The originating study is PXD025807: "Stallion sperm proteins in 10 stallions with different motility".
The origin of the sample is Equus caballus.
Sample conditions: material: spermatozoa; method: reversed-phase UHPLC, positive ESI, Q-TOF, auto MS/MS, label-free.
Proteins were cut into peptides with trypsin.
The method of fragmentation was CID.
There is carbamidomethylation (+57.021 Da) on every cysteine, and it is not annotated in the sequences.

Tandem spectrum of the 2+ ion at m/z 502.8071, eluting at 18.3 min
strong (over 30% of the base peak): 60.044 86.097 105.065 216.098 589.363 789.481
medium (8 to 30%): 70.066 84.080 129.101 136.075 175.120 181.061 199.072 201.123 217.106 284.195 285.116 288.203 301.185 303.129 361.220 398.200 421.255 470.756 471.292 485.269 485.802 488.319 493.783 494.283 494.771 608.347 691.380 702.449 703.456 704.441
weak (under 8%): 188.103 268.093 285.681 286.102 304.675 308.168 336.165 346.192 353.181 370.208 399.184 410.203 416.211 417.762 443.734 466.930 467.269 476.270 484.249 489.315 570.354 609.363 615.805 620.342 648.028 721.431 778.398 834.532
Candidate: KSSLLTSLR
Posterior probability: 0.95
Modified residues: none
Chemical formula: C43H81N13O14
Calculated mass: 1003.6026 Da
Share of listed intensity explained: 30%
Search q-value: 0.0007
Source protein: Coiled-coil domain containing 170 (CCDC170, F6R8E4)
Residues: 206-214
Protein's organism: Equus caballus
Peak annotations: y7 = 789.481 | y5 = 589.363 | imm(L/I) = 86.097 | imm(S) = 60.044 | y6 = 702.449 | y1 = 175.120 | imm(K-NH3) = 84.080 | y2 = 288.203
Likely co-fragmented peptide: GLILHGLPGK [z=2] - b3 = 284.195 | y3 = 301.185 | y5 = 471.292 | y6 = 608.347 | b7 = 704.441 | y7 = 721.431